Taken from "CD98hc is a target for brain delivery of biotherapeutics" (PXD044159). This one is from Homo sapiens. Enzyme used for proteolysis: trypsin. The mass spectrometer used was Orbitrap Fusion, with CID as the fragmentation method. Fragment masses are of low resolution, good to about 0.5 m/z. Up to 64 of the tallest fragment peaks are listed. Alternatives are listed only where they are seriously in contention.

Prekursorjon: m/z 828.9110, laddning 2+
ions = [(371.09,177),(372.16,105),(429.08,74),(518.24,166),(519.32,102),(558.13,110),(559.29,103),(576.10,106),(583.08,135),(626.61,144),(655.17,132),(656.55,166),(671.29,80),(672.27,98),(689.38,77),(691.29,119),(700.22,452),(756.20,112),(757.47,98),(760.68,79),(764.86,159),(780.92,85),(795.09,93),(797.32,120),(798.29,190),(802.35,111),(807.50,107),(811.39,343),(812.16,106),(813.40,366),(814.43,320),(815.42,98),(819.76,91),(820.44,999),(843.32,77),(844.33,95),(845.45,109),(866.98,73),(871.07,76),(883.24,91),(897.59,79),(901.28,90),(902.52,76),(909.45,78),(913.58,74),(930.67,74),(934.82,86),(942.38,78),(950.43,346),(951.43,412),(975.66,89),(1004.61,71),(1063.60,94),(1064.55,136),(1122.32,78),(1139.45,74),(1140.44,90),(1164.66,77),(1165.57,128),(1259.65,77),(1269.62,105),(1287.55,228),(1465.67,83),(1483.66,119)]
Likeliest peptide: EESFTIHGTHFPVR (almost certain, 99%)
Modified residues: none; Chemical formula: C75H109N21O22; Explained intensity: 30%; Bond coverage: 10 of 13; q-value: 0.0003; Protein: Laminin subunit alpha-2 (LAMA2, P24043); Order not fixed by the main ion series: P12-R14
Annotation:
371.09  y_3
518.24  y_4
655.17  y_5
756.20  y_6
813.40  y_7
950.43  y_8
1063.60  y_9
1164.66  y_10
656.55  y_11++
700.22  y_12++
844.33  b_7
901.28  b_8
1139.45  b_10
576.10  b_5-H2O
689.38  b_6-H2O
883.24  b_8-H2O
819.76  p-H2O++